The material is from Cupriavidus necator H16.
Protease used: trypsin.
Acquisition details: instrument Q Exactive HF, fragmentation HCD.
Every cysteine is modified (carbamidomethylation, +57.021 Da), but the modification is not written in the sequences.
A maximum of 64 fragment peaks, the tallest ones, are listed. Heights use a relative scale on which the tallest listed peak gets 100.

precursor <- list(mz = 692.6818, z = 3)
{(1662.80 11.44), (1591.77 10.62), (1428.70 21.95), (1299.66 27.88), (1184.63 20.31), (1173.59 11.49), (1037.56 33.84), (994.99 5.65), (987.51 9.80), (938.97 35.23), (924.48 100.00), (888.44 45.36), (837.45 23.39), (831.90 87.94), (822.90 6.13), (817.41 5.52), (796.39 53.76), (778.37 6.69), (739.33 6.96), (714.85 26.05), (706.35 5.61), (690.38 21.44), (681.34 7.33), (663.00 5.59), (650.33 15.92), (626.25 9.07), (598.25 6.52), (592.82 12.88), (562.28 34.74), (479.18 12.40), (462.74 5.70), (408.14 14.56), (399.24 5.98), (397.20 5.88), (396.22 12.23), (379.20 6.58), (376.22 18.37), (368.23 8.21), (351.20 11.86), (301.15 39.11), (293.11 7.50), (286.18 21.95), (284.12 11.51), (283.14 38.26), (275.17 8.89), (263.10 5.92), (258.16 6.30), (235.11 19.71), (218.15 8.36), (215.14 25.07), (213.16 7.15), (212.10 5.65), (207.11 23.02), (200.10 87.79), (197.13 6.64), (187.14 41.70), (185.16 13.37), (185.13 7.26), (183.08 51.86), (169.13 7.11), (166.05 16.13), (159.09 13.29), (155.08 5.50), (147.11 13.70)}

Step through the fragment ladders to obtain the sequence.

Neutral precursor mass: 2075.024 Da, from m/z 692.6818 at charge 3+.

With water plus a proton (19.018) as the starting point, the y ladder from the C-terminus reads:
y1 147.11: +128.09 = K
y2 218.15: +71.04 = A
y3 275.17: +57.02 = G
y4 376.22: +101.05 = T
y? 562.28: +186.06 = possibly W, or A + D, or E + G (order not shown)
y? 690.38: +128.10 = K
y? 837.45: +147.07 = F
y? 924.48: +87.03 = S
y? 1037.56: +113.08 = L/I
y? 1184.63: +147.07 = F
y? 1299.66: +115.03 = D
y? 1428.70: +129.04 = E
y? 1591.77: +163.07 = Y
y? 1662.80: +71.03 = A
What remains between the final y ion and the whole peptide (MH+)? 413.23 = residues not identified by this step

We read the b series from the N-terminus, starting from a proton (1.007):
b2 200.10: +199.09 = possibly A + Q (order not shown)
b3 301.15: +101.05 = T

Given the precursor mass, the b ion at 301.15 and the y ion at 1662.80 break bonds that are 113.09 apart: L/I

From these steps alone: (199.09 Da)TLAYEDFLSFK(186.06 Da)TGAK. Any L could be I.

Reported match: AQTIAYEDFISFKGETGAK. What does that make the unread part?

199.09: AQ, 199.096 by calculation
186.06: GE, 186.064 by calculation
Peptide mass: 2075.021 Da (calculated).

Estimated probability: 99%
Peaks accounted for: 147.11 [y1] | 218.15 [y2] | 275.17 [y3] | 376.22 [y4] | 562.28 [y6] | 690.38 [y7] | 837.45 [y8] | 924.48 [y9] | 462.74 [y9 2+] | 1037.56 [y10] | 1184.63 [y11] | 592.82 [y11 2+] | 1299.66 [y12] | 650.33 [y12 2+] | 1428.70 [y13] | 714.85 [y13 2+] | 1591.77 [y14] | 796.39 [y14 2+] | 1662.80 [y15] | 831.90 [y15 2+] | 888.44 [y16 2+] | 938.97 [y17 2+] | 200.10 [b2] | 301.15 [b3] | 822.90 [y15-H2O 2+] | 183.08 [b2-NH3] | 283.14 [b3-H2O] | 284.12 [b3-NH3] | 396.22 [b4-H2O] | 397.20 [b4-NH3] | 185.13 [int. IA] | 187.14 [int. TI-CO] | 197.13 [int. TI-H2O] | 207.11 [int. AY-CO] | 215.14 [int. TI] | 235.11 [int. AY] | 263.10 [int. DF] | 286.18 [int. TIA] | 293.11 [int. YE] | 408.14 [int. YED] | 479.18 [int. AYED]
Probable second peptide in the scan: VIWVAEQLQDGK, 2+, precursor 693.38. Ions: 213.16 [b2] | 399.24 [b3] | 817.41 [y7] | 987.51 [y9] | 1173.59 [y10]